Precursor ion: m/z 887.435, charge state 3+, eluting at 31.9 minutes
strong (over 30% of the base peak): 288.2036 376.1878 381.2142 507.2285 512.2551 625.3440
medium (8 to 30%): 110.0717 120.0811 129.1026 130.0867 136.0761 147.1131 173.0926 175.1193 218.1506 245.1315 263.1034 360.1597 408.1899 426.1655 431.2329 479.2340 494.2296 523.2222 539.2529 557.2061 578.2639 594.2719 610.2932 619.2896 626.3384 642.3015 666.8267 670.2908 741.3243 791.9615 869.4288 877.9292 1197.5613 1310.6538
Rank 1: TAEDKEEPLHSIISSTESVQGSTSK
Confidence: very likely, 85%
Alternative assignments: something else - long shot, 15%
Modified residues: none | Elemental formula: C110H182N30O46 | Theoretical neutral mass: 2659.2824 Da | Bond coverage: 6 of 24 | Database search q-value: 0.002 | Taxon: Homo sapiens | Measured neutral mass: 2659.283 Da | Termini: one end was not made by the enzyme | Order not fixed by the main ion series: T1-A2, E3-S11, T16-S24
Labelled peaks:
ion	m/z
immonium H	110.0717
y1-H2O	129.1026
y1-NH3	130.0867
y1	147.1131
b2	173.0926
y10²⁺	512.2551
b11²⁺	619.2896
b12-H2O²⁺	666.8267
y12	1197.5613
y13	1310.6538

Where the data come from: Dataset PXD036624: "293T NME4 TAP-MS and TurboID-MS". Organism(s): Homo sapiens. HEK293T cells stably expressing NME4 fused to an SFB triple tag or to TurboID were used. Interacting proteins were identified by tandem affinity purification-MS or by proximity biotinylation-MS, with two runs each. Conditions of this sample: strain: HEK293T; material: cells; treatment: bait: NME4. Protease: trypsin. Measured on Q Exactive HF (HCD).